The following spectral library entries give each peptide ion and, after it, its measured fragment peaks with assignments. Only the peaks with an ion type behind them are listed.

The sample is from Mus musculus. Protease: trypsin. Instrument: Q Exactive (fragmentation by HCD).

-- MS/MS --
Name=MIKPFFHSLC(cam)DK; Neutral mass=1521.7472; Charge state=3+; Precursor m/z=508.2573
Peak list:
- 110.07 / 18% "imm H"
- 120.08 / 25% "imm F"
- 129.10 / 100% "y1-H2O"
- 147.11 / 17% "y1"
- 217.14 / 84% "a2"
- 245.13 / 19% "b2"
- 575.77 / 32% "y9 2+"
- 622.29 / 22% "y5"
- 631.31 / 12% "b10 2+"
- 639.82 / 25% "y10 2+"
- 759.34 / 11% "y6"
- 906.41 / 13% "y7"
Conf.: 99%

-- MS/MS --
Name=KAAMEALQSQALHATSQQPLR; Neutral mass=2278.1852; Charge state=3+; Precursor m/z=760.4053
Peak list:
- 175.12 / 54% "y1"
- 329.18 / 35% "internal LQS"
- 385.26 / 34% "y3"
- 519.28 / 51% "y9 2+"
- 754.73 / 66% "p-NH3 3+"
- 829.46 / 47% "y7"
- 900.49 / 100% "y8"
- 939.50 / 41% "y17 2+"
- 1005.02 / 28% "y18 2+"
- 1037.55 / 83% "y9"
- 1040.54 / 67% "y19 2+"
- 1076.06 / 37% "y20 2+"
Conf.: 99%

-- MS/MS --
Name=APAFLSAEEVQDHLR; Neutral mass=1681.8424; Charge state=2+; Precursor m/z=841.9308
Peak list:
- 120.08 / 7% "imm F"
- 141.10 / 19% "a2"
- 169.10 / 39% "b2"
- 175.12 / 12% "y1"
- 240.13 / 34% "b3"
- 288.20 / 8% "y2"
- 316.17 / 28% "internal PAF"
- 359.21 / 23% "a4"
- 387.20 / 31% "b4"
- 425.26 / 28% "y3"
- 429.25 / 13% "internal PAFL"
- 472.29 / 20% "a5"
- 500.29 / 19% "b5"
- 540.29 / 9% "y4"
- 592.29 / 8% "y10 2+"
- 668.35 / 16% "y5"
- 722.37 / 13% "y12 2+"
- 767.42 / 14% "y6"
- 833.42 / 8% "p-NH3 2+"
- 896.46 / 18% "y7"
- 916.44 / 7% "b9"
- 1025.50 / 30% "y8"
- 1096.54 / 37% "y9"
- 1165.56 / 8% "y10-H2O"
- 1183.57 / 100% "y10"
- 1296.66 / 45% "y11"
- 1443.72 / 12% "y12"
- 1514.76 / 13% "y13"
Conf.: 99%

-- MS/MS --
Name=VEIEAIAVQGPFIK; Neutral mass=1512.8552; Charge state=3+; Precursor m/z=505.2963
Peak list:
- 120.08 / 58% "imm F"
- 129.10 / 19% "y1-H2O"
- 130.09 / 21% "y1-NH3"
- 143.12 / 38% "internal AV-CO"
- 147.11 / 41% "y1"
- 155.08 / 27% "internal GP"
- 171.11 / 24% "internal AV"
- 201.09 / 16% "internal EA"
- 201.12 / 49% "a2"
- 215.14 / 21% "internal EI-CO"
- 228.14 / 21% "internal VQ"
- 229.12 / 66% "b2"
- 243.13 / 28% "internal EI"
- 260.20 / 33% "y2"
- 302.15 / 47% "internal GPF"
- 314.17 / 41% "internal IEA"
- 342.20 / 18% "b3"
- 443.22 / 27% "internal EIEA"
- 542.28 / 55% "b5"
- 561.34 / 100% "y5"
- 655.37 / 26% "b6"
- 672.37 / 74% "y6-NH3"
- 689.40 / 61% "y6"
- 726.40 / 16% "b7"
- 788.47 / 28% "y7"
- 859.51 / 33% "y8"
Conf.: 99%